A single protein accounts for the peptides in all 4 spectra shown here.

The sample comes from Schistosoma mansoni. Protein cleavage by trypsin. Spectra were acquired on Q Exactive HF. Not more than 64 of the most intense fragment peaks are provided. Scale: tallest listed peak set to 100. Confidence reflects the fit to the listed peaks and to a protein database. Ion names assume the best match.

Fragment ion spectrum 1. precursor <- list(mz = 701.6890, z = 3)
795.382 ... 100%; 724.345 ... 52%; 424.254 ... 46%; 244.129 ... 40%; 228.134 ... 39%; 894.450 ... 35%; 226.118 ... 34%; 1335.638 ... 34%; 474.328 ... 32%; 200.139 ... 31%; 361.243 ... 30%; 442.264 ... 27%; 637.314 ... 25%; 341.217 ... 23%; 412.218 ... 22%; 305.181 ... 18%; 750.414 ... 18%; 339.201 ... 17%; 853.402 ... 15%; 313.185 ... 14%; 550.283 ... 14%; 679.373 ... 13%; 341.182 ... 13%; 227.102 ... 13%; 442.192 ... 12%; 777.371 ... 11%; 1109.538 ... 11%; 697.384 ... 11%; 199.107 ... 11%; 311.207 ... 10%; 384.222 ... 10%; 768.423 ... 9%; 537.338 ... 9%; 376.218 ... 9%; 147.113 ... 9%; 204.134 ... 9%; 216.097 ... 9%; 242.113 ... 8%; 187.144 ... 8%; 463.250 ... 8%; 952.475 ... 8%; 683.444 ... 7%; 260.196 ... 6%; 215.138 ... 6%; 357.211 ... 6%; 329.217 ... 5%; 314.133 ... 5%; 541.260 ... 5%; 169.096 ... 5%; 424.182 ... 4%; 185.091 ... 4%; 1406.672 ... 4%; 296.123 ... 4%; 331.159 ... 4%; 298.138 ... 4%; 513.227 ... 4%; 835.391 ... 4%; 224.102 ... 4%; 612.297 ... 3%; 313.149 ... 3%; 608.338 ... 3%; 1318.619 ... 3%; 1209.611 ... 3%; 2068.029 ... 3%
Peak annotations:
147.113	y1
204.134	y2
305.181	y3
376.218	y4
463.250	y5
550.283	y6
637.314	y7
724.345	y8
795.382	y9
894.450	y10
1109.538	y12
1335.638	y14
1406.672	y15
244.129	b3
357.211	b4
697.384	b8
768.423	b9
1209.611	b13
777.371	y9-H2O
1318.619	y14-NH3
226.118	b3-H2O
339.201	b4-H2O
679.373	b8-H2O
750.414	b9-H2O
329.217	a4
169.096	int. AP
185.091	int. PS
187.144	int. TL-CO
199.107	int. PE-CO
200.139	int. QV-CO
215.138	int. TL
216.097	int. SQ
224.102	int. PSG-H2O
227.102	int. PE
228.134	int. QV
242.113	int. PSG
296.123	int. PES-H2O
298.138	int. APE
314.133	int. PES
341.182	int. PSGV
412.218	int. PSGVA
442.192	int. PESQ
541.260	int. PESQV
612.297	int. PESQVA
Peptide matches:
* AATLPSGVAPESQVASSSSATGK [99%]

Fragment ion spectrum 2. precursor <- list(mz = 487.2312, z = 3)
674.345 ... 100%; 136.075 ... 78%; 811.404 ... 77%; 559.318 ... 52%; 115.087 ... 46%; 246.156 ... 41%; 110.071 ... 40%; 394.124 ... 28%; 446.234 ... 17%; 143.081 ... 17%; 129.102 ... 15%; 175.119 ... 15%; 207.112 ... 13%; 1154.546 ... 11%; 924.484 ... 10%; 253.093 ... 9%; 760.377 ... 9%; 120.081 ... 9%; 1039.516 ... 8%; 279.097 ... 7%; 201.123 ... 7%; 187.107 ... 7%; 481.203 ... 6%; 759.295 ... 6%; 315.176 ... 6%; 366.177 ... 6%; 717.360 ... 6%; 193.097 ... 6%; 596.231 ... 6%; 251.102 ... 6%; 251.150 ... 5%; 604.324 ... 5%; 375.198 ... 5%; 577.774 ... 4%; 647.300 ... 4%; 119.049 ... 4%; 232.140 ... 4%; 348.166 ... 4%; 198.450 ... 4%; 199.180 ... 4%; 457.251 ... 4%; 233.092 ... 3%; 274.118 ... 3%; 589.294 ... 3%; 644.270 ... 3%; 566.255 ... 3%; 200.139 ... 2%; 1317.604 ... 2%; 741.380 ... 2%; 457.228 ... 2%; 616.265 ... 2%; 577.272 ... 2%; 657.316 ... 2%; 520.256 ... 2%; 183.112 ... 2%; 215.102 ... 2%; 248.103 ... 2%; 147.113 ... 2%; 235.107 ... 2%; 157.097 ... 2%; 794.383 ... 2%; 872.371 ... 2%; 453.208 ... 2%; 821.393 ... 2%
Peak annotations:
175.119	y1
246.156	y2
375.198	y3
446.234	y4
559.318	y5
674.345	y6
811.404	y7
924.484	y8
1039.516	y9
520.256	y9++
1154.546	y10
577.774	y10++
1317.604	y11
143.081	b2
657.316	y6-NH3
794.383	y7-NH3
115.087	a2
207.112	int. AY-CO
235.107	int. AY
251.102	int. YD-CO
251.150	int. LH
253.093	int. HD
279.097	int. YD
366.177	int. DLH
394.124	int. YDD
481.203	int. DDLH
110.071	imm(H)
136.075	imm(Y)
Peptide matches:
* AAYDDLHDLAEAR [99%]

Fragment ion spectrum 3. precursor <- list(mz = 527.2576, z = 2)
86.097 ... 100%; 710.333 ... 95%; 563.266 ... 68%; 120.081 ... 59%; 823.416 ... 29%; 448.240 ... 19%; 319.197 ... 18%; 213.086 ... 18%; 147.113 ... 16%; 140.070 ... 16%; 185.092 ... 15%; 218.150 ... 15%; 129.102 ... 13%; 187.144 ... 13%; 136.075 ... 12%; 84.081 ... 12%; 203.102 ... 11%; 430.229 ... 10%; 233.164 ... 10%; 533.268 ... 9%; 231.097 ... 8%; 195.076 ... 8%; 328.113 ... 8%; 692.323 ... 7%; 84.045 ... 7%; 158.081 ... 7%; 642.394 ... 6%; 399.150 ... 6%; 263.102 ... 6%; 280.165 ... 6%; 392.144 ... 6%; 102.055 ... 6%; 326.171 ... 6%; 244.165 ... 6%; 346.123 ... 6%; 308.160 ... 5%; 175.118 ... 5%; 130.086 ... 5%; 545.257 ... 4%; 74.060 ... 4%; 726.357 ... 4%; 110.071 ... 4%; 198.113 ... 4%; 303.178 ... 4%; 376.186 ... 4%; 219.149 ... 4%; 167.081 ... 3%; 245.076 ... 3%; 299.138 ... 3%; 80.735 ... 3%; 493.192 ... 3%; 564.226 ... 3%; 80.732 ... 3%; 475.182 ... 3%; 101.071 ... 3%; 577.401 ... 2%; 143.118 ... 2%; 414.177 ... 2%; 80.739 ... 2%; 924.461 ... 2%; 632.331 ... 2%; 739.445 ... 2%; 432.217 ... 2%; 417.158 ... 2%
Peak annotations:
147.113	y1
218.150	y2
319.197	y3
448.240	y4
563.266	y5
710.333	y6
823.416	y7
924.461	y8
231.097	b2
129.102	y1-H2O
130.086	y1-NH3
430.229	y4-H2O
545.257	y5-H2O
692.323	y6-H2O
213.086	b2-H2O
326.171	b3-H2O
102.055	a1
203.102	a2
245.076	int. DE
263.102	int. FD
328.113	int. DET-H2O
346.123	int. DET
376.186	int. LFD
392.144	int. FDE
417.158	int. DETA
493.192	int. FDET
74.060	imm(T)
84.045	imm(E-H2O)
84.081	imm(K-NH3)
86.097	imm(L/I)
120.081	imm(F)
Peptide matches:
* ETLFDETAK [99%]

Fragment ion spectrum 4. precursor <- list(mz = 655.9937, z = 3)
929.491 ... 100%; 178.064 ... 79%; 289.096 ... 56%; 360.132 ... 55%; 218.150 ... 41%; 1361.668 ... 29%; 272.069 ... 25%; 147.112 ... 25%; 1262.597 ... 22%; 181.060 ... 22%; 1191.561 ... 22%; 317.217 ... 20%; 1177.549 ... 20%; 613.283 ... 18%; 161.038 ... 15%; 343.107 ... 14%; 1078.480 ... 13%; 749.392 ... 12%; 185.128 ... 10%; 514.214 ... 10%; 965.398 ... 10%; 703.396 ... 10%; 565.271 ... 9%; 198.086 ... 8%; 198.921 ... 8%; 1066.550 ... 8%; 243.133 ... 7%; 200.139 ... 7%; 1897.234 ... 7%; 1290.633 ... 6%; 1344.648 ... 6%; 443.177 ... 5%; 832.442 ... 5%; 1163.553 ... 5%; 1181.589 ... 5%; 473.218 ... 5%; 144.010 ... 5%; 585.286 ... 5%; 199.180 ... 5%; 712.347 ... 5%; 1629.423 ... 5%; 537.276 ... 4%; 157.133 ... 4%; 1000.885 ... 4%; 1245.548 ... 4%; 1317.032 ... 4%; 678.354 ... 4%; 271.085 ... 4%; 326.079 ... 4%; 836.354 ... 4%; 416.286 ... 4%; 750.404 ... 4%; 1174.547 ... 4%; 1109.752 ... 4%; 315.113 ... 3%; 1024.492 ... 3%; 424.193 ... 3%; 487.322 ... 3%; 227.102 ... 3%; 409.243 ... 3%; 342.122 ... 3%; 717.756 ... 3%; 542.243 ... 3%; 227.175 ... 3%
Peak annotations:
147.112	y1
218.150	y2
317.217	y3
416.286	y4
487.322	y5
703.396	y7
832.442	y8
929.491	y9
1066.550	y10
289.096	b2
360.132	b3
473.218	b4
200.139	y2-H2O
271.085	b2-H2O
272.069	b2-NH3
342.122	b3-H2O
343.107	b3-NH3
157.133	int. AL-CO
185.128	int. AL
199.180	int. LL-CO
227.102	int. PE
227.175	int. LL
243.133	int. LE
443.177	int. PESE
514.214	int. PESEA
613.283	int. PESEAV
Peptide matches:
* C[Carbamidomethyl]QALLEANHPESEAVVAK [99%]

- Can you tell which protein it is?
  Spectrin beta chain (A0A3Q0KNV9).